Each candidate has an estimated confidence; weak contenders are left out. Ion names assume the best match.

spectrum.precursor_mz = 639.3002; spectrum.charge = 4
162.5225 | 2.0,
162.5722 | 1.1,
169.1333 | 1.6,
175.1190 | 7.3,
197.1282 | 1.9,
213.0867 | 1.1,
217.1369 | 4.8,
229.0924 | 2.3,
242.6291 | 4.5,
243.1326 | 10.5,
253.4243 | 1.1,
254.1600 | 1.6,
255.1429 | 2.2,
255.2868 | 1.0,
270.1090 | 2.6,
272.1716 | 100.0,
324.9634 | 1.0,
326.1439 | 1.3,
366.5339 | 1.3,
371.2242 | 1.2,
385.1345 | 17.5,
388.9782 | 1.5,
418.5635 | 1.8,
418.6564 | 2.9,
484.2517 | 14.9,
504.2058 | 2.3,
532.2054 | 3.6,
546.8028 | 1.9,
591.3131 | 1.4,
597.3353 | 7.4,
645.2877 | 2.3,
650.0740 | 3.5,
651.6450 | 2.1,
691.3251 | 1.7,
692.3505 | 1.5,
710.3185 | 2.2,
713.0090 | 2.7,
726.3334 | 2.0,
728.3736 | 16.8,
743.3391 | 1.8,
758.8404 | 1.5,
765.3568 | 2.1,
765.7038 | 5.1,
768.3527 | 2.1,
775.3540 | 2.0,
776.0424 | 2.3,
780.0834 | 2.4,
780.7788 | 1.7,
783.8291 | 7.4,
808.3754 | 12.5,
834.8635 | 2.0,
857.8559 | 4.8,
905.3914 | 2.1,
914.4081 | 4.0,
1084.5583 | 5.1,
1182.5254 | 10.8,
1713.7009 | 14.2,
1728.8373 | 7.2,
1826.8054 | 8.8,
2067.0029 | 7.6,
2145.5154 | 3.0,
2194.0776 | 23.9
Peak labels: 169.1333 -> internal PV-CO, 175.1190 -> y1, 197.1282 -> internal PV, 213.0867 -> internal PD, 229.0924 -> b2, 242.6291 -> y4 2+, 254.1600 -> y2-H2O, 255.1429 -> y2-NH3, 270.1090 -> internal PGD, 272.1716 -> y2, 326.1439 -> b3, 385.1345 -> internal PGDD, 484.2517 -> y4, 532.2054 -> internal PGDDF, 591.3131 -> b11-H3PO4 2+, 597.3353 -> y5, 645.2877 -> internal PGDDFI, 691.3251 -> b6, 728.3736 -> y6, 776.0424 -> y20 3+, 783.8291 -> b14 2+, 808.3754 -> b15-H3PO4 2+, 905.3914 -> b16-NH3 2+, 1084.5583 -> b10-H3PO4, 1182.5254 -> b10, 1728.8373 -> b16-H3PO4, 1826.8054 -> b16
Rank 1: NNPIHDKS(ph)PVPGDDFIMLPDPR, 0.99
Calculated monoisotopic mass: 2553.1723 Da | Mass error: -0.2 ppm | Protein match: Vacuolar protein sorting-associated protein 13C-like isoform X1 (LOC113049513, A0A6P6K631) | Residues: 2354-2375 | Observed mass: 2553.172 Da | Order not shown by the fragments: I4-D6, K7-V10, P11-D14, F15-I16, P19-D20

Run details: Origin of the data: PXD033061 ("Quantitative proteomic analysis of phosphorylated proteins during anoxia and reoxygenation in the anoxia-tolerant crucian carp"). Derived from Carassius carassius. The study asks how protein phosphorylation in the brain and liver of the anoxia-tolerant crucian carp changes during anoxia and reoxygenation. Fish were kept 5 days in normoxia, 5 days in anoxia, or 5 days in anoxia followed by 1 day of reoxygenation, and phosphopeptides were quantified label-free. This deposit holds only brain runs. Recorded for this sample: material: brain; extract: phosphopeptides (TiO2 enrichment). Digestion: trypsin. The experiment used Q Exactive as its mass spectrometer.